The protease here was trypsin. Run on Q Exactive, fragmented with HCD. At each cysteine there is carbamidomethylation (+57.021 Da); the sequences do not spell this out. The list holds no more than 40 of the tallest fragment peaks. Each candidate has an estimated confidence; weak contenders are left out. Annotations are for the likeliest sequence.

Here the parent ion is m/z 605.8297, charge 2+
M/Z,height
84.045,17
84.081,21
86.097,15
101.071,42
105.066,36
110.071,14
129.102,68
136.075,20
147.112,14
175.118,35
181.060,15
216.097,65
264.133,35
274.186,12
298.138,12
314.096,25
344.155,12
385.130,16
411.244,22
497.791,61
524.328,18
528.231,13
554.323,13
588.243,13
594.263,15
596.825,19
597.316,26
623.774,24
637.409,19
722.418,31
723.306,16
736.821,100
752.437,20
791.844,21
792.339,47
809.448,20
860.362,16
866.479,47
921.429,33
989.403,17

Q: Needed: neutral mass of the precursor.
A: Multiplying (m/z − 1.00728) by 2 gives a neutral mass of 1209.645 Da.

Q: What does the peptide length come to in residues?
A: Residue count: 10.

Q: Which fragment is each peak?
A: imm K-17 at 84.08, imm L/I at 86.10, imm H at 110.07, y1 at 175.12, y2 at 274.19, y3 at 411.24, y8^2 at 497.79, y4 at 524.33, precursor-18^2 at 596.83, precursor-17^2 at 597.32, y5 at 637.41, y6 at 752.44, y7 at 866.48

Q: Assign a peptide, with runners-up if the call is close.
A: {"TDKNDLLHVR": "99%"}